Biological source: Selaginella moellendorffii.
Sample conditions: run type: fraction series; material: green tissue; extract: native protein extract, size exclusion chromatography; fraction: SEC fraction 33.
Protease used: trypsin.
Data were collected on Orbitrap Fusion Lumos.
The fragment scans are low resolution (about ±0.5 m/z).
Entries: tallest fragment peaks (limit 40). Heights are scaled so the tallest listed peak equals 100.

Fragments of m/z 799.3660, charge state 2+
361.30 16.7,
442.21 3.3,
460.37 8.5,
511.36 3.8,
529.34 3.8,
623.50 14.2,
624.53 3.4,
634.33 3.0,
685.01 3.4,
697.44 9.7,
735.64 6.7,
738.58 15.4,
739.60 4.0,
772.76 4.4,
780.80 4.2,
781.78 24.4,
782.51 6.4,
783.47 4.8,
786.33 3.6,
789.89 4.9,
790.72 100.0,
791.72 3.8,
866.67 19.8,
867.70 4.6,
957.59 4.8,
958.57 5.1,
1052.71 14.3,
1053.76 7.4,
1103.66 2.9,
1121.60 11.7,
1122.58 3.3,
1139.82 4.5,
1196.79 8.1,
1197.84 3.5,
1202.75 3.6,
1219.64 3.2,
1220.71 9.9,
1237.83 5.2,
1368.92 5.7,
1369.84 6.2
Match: QTGDGSWQDYVSVR (99%)
Monoisotopic mass: 1596.7168 Da | Precursor error: +0.4 ppm | Share of listed intensity explained: 77% | Bond coverage: 10 of 13 | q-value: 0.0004 | Neutral mass: 1596.717 Da
Marked peaks: 790.72: p-H2O++, 866.67: y7, 361.30: y3, 738.58: y6, 1052.71: y8, 623.50: y5, 1121.60: b10-NH3, 1220.71: b11-NH3, 460.37: y4, 1196.79: y10, 1053.76: y8 isotope, 735.64: y13++, 1368.92: y12, 1237.83: b11, 958.57: b9-NH3, 957.59: b9-H2O, 867.70: y7 isotope, 1139.82: y9, 739.60: y6 isotope, 529.34: b6-NH3, 1197.84: y10 isotope, 624.53: y5 isotope, 685.01: y12++, 442.21: b5-NH3, 1122.58: b10-NH3 isotope, 1219.64: b11-H2O